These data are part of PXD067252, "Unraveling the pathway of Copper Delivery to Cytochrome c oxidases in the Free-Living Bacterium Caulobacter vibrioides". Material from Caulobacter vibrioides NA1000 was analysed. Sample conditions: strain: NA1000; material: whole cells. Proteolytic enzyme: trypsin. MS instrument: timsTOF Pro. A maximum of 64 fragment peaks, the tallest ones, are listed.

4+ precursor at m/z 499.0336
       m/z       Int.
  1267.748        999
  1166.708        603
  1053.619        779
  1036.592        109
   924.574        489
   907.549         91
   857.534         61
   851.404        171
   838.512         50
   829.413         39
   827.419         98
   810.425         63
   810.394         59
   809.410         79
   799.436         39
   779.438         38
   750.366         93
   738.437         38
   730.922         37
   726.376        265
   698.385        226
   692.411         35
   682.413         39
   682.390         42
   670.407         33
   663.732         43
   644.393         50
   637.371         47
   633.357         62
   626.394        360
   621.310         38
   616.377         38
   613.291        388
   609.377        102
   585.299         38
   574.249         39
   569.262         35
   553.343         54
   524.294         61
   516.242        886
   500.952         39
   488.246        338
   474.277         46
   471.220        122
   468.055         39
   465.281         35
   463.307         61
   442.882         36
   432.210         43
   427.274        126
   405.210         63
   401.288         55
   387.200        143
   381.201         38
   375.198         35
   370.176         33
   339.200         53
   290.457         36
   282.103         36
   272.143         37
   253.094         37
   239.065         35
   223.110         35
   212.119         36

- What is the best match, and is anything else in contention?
  RTEEPITLEAARPQIIR
Assignment confidence: almost certain

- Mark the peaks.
  370.18: b3-NH3, 387.20: b3, 401.29: y3, 405.21: b7-H2O++, 427.27: y7++, 488.25: a4, 516.24: b4, 585.30: a5, 609.38: y5-NH3, 613.29: b5, 626.39: y5, 682.41: y12-NH3++, 698.39: a6, 726.38: b6, 730.92: y13-NH3++, 799.44: a7, 809.41: b7-H2O, 810.39: b7-NH3, 827.42: b7, 907.55: y8-NH3, 924.57: y8, 1036.59: y9-NH3, 1053.62: y9, 1166.71: y10, 1267.75: y11